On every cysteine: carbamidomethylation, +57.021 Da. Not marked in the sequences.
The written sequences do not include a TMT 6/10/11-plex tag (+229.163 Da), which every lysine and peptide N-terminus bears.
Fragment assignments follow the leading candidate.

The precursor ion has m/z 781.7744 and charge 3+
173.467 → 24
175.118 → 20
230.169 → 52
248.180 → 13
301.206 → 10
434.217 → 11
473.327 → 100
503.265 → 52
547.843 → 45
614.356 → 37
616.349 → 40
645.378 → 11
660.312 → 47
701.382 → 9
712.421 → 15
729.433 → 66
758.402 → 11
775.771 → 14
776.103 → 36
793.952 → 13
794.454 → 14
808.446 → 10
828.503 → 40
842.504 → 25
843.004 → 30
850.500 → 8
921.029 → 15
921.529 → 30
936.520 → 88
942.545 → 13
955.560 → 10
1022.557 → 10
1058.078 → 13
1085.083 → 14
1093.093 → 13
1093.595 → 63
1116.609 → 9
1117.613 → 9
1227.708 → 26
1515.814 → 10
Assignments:
y1 +R 175.118
y3 +VC 434.217
y5 +PE 660.312
y8 +PLK 1227.708
y8²⁺ 614.356
y10²⁺ +SS 701.382
y11 +N 1515.814
y11²⁺ 758.402
y14²⁺ +LLV 921.029
b1 +A 301.206
b3 +SD 503.265
b4 +L 616.349
b5 +L 729.433
b6 +V 828.503
b7 +N 942.545
b9 +SS 1116.609
b12²⁺ +PLK 842.504
b14²⁺ +PE 955.560
prec-H2O³⁺ 775.771
prec-NH3³⁺ 776.103
tag ion 230.169
b12²⁺ 13C 843.004
y14²⁺ 13C 921.529
b9 13C 1117.613
Possible sequences:
  ASDLLVNSSPLKPEVCR: 99%
Mods: only the fixed ones; Share of listed intensity explained: 58%; Bonds covered: 10 of 16; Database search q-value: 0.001; Species: Chaetomium thermophilum; Measured neutral mass: 2342.301 Da

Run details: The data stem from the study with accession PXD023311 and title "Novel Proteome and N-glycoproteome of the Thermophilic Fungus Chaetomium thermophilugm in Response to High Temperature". organism=Thermochaetoides thermophila. The peptides come from proteins digested with trypsin. Instrument used: Q Exactive Plus. Fragmentation used: HCD.